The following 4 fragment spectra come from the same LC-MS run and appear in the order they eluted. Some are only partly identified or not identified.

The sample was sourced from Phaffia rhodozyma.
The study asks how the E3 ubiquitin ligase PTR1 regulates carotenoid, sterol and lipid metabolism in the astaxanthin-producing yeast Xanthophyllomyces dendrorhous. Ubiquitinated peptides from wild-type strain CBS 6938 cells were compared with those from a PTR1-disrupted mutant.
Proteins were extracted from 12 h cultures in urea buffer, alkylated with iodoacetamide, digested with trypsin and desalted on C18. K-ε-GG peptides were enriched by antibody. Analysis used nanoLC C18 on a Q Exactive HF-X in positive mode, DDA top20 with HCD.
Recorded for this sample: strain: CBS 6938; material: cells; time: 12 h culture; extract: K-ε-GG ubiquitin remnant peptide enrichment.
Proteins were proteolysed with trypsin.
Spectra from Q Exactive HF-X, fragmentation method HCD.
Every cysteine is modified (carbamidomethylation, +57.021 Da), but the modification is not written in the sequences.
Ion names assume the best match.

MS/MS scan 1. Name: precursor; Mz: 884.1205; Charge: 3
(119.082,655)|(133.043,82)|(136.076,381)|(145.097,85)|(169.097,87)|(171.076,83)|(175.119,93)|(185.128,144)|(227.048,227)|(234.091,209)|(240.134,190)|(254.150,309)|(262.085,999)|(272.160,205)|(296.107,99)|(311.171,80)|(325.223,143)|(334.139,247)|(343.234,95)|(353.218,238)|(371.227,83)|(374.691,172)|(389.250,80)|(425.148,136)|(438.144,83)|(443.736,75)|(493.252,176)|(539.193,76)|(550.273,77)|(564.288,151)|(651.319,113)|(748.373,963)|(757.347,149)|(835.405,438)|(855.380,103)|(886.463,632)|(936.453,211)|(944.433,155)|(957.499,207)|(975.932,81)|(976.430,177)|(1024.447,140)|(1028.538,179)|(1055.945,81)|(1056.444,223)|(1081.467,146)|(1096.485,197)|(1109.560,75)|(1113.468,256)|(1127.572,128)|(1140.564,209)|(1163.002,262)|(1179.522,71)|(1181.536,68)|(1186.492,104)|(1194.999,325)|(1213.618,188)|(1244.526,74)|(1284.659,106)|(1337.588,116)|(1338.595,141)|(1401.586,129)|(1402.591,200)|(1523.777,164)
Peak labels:
389.25,y2
886.46,y7
443.74,y7^2
957.50,y8
1028.54,y9
1213.62,y12
1284.66,y13
1523.78,y16
1140.56,y26^2
185.13,b2
272.16,b3
371.23,b4
1127.57,b14
254.15,b3-H2O
353.22,b4-H2O
1109.56,b14-H2O
343.23,a4
240.13,AAP internal
311.17,AAPA internal
Candidate: LASVPSGGAASSAAPAAAGGAAAPAAEEK(gg)K
Reliability: 70%
Other possibilities: LASVPSGGAASSAAPAAAGGAAAPAAEEKK(gg) [20%]

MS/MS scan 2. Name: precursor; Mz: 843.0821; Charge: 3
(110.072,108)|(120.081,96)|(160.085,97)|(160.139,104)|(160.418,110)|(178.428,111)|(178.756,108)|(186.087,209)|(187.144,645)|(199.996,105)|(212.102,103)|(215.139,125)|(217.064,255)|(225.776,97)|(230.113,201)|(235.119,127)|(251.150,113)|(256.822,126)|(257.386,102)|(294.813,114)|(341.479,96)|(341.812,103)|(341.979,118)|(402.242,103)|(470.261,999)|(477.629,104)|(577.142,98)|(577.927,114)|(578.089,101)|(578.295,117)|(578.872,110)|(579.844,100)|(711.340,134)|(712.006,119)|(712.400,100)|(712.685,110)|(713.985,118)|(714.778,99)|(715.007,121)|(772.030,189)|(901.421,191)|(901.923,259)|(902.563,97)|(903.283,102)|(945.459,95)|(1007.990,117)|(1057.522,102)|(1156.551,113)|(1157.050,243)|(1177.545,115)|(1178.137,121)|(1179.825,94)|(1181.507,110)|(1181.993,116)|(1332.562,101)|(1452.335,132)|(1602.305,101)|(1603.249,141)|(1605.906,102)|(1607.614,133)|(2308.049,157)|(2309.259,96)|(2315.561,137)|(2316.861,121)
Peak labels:
470.26,y4
901.42,y16^2
186.09,b2
110.07,imm H
901.92,y16^2 M+1
Candidate: ANTQVVIPHLTESYSSSQDPPEK
Reliability: 50%
Other possibilities: anything else [50%]

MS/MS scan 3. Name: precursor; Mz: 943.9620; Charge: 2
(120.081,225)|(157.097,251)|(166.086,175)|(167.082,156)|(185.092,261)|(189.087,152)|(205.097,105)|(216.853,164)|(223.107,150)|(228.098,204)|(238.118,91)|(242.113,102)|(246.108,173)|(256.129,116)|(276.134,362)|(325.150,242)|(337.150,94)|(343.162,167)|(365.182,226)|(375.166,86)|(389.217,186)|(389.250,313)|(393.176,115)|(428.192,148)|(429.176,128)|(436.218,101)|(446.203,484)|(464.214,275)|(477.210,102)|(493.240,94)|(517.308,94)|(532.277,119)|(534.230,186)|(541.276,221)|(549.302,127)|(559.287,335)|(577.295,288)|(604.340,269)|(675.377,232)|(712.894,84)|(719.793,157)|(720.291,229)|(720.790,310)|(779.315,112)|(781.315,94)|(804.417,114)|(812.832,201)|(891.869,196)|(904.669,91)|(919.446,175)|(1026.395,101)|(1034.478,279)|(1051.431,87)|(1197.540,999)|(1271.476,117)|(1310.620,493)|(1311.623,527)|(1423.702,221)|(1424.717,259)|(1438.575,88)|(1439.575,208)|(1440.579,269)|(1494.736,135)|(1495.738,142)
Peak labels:
389.25,y2
517.31,y3
604.34,y4
675.38,y5
804.42,y6
919.45,y7
1034.48,y8
1197.54,y9
1310.62,y10
1423.70,y11
1494.74,y12
189.09,b2
246.11,b3
393.18,b4
464.21,b5
577.30,b6
228.10,b3-H2O
375.17,b4-H2O
446.20,b5-H2O
559.29,b6-H2O
365.18,a4
436.22,a5
549.30,a6
205.10,GF internal
276.13,GFA internal
389.22,GFAL internal
120.08,imm F
1311.62,y10 M+1
1424.72,y11 M+1
1495.74,y12 M+1
Candidate: STGFALIYDDEASQK(gg)K
Reliability: 95%

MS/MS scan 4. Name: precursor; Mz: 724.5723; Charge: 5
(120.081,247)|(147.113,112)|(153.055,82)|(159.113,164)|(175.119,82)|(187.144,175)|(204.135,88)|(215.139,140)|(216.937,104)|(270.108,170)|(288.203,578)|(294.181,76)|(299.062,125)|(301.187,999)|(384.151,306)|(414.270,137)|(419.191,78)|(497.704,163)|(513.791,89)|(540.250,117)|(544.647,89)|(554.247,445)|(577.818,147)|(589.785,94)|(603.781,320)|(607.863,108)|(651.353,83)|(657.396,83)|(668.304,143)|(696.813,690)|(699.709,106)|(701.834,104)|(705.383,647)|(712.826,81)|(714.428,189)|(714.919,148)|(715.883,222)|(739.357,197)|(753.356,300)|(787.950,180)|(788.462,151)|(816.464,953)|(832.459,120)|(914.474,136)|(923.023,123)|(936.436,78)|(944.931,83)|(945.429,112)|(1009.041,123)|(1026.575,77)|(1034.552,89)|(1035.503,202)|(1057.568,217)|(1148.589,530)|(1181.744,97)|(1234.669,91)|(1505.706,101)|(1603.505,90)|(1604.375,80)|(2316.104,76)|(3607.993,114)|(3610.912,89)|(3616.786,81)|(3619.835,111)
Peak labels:
175.12,y1
607.86,y10^2
657.40,y11^2
714.43,y12^2
787.95,y13^2
816.46,y14^2
544.65,y14^3
923.02,y16^2
1009.04,y18^2
1057.57,y19^2
705.38,y19^3
497.70,b8^2
554.25,b9^2
603.78,b10^2
668.30,b11^2
696.81,b12^2
1505.71,b13
753.36,b13^2
944.93,b17^2
159.11,a2
270.11,PGD internal
384.15,PGDN internal
414.27,VSVK internal
120.08,imm F
945.43,b17^2 M+1
Candidate: SVEM(ox)HHEQLVEGLPGDNVGFNVKNVSVKDIRR
Reliability: 90%